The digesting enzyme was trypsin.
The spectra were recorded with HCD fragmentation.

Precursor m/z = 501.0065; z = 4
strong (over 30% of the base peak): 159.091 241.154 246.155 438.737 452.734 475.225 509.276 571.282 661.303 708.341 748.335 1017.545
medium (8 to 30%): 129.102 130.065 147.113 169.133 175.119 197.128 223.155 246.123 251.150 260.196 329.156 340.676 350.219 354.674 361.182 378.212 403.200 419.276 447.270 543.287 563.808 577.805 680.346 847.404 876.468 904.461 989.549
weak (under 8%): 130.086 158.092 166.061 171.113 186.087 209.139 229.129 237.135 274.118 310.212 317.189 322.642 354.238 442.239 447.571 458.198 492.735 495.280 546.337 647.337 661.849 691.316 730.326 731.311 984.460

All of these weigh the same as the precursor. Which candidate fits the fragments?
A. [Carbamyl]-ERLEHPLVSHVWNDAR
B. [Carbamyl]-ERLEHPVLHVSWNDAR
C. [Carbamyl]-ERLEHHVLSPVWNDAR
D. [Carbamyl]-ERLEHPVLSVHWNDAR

Option B: [Carbamyl]-ERLEHPVLHVSWNDAR.

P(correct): 99%
Fragment annotation: 158.09 (y1-NH3) | 159.09 (Imm-W) | 169.13 (internal-PV-CO) | 175.12 (y1) | 197.13 (internal-PV) | 209.14 (internal-HV-CO) | 223.16 (internal-LH-CO) | 229.13 (y2-NH3) | 237.14 (internal-HV) | 246.12 (internal-SW-CO) | 246.16 (y2) | 251.15 (internal-LH) | 274.12 (internal-SW) | 310.21 (internal-PVL) | 322.64 (y5-NH3^2) | 329.16 (b2) | 350.22 (internal-VLH) | 354.67 (b5^2) | 361.18 (y3) | 403.20 (b6^2) | 442.24 (b3) | 447.27 (internal-HPVL) | 447.57 (b11^3) | 452.73 (b7^2) | 458.20 (y4-NH3) | 475.23 (y4) | 492.74 (y8^2) | 509.28 (b8^2) | 543.29 (a4) | 546.34 (internal-PVLHV) | 571.28 (b4) | 577.81 (b9^2) | 647.34 (y11^2) | 661.30 (y5) | 661.85 (b11-H2O^2) | 680.35 (a5) | 691.32 (b5-NH3) | 708.34 (b5) | 730.33 (y6-H2O) | 731.31 (y6-NH3) | 748.34 (y6) | 847.40 (y7) | 876.47 (a7) | 904.46 (b7) | 984.46 (y8) | 989.55 (a8) | 1017.55 (b8)